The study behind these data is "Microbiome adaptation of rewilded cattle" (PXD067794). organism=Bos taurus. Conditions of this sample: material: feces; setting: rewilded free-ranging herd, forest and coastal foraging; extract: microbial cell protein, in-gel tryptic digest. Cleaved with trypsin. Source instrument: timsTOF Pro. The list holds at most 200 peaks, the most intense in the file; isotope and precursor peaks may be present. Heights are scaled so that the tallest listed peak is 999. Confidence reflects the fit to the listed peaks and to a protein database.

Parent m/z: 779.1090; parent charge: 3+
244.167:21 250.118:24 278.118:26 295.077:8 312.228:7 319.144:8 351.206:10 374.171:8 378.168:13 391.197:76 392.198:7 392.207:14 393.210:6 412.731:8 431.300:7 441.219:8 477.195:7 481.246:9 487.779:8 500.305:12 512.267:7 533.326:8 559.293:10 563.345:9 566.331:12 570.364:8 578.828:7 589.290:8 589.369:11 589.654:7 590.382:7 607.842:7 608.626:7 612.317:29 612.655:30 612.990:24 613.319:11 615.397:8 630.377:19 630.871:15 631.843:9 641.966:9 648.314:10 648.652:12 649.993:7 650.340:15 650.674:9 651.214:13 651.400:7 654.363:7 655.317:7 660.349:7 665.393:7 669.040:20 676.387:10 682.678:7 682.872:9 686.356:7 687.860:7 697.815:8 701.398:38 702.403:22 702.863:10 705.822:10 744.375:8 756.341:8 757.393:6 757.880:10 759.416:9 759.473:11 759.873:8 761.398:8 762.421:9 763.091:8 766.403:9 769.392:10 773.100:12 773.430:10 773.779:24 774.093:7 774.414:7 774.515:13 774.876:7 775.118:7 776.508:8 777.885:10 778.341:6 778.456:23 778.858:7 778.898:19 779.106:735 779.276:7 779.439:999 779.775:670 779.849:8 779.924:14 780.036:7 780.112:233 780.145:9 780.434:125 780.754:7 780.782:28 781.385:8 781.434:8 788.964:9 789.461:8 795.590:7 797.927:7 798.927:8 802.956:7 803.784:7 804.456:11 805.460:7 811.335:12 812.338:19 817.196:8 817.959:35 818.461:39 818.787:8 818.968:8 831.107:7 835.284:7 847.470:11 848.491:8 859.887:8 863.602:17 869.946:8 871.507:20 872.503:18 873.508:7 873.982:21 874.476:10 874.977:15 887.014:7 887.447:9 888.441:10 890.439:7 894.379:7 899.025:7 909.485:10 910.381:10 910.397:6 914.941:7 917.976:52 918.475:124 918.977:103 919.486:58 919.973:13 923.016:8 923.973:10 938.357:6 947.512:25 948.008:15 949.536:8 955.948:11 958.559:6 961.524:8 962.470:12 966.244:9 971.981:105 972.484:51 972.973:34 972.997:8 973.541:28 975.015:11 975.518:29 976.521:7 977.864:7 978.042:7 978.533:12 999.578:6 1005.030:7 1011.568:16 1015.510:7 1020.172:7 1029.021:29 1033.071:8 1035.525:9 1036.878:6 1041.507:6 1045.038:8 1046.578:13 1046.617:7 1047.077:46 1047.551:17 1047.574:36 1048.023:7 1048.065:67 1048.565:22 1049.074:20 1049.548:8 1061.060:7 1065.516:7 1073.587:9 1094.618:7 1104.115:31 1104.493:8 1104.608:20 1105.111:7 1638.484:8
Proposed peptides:
1. KLSLFGDSIDIFKGIPFAAAPK - 0.90
Modifications: none
Elemental formula: C112H175N25O29
Error: +2.7 ppm
Protein's organism: Bos taurus
Annotated peaks: 244.167 (y2+), 351.206 (y7++), 500.305 (y10++), 589.369 (b5+), 630.377 (y12++), 660.349 (b12-NH3++), 701.398 (y7+), 702.403 (y7+ isotope), 773.100 (parent-H2O+++), 773.430 (parent-H2O+++ isotope), 779.106 (parent+++), 779.439 (parent+++ isotope), 779.775 (parent+++ 2nd isotope), 817.959 (b15++), 818.461 (b15++ isotope), 818.968 (b15++ 2nd isotope), 871.507 (y9+), 872.503 (y9+ isotope), 873.508 (y9+ 2nd isotope), 873.982 (y17++), 947.512 (y18++), 948.008 (y18++ isotope), 961.524 (b9+), 1046.578 (b20++), 1047.551 (y20++), 1104.115 (y21++), 1104.608 (y21++ isotope), 1105.111 (y21++ 2nd isotope)